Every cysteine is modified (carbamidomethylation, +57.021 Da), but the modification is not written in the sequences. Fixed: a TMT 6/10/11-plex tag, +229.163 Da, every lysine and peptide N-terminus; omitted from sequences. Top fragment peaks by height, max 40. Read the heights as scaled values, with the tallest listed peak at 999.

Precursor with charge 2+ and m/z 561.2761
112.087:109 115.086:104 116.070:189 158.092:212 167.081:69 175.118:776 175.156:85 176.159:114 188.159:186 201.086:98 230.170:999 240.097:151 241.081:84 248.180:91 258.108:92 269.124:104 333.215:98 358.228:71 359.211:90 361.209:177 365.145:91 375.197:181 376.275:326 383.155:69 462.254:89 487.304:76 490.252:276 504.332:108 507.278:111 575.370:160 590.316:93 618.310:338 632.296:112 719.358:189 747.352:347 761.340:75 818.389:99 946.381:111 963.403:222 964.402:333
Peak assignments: 175.118 = y1 +R; 375.197 = y3 +AE; 632.296 = y5 +QE; 761.340 = y6 +E; 361.209 = b1 +M; 490.252 = b2 +E; 618.310 = b3 +Q; 747.352 = b4 +E; 818.389 = b5 +A; 158.092 = y1-NH3; 333.215 = a1; 462.254 = a2; 590.316 = a3; 719.358 = a4; 112.087 = imm. R-NH3; 230.170 = cleaved tag
Sequence: MEQEAER - secure
Mods: only the fixed ones
Calculated mass: 1120.5386 Da
Cleavages seen: 6 of 6
Species: Homo sapiens
Precursor neutral mass: 1120.538 Da
Residues whose order the peaks leave open: none

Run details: The analysed material came from Homo sapiens. Recorded for this sample: strain: KKU-100; material: biliary tract cancer cells; extract: whole proteome. The protein sample was treated with trypsin for digestion. Data were collected on Q Exactive.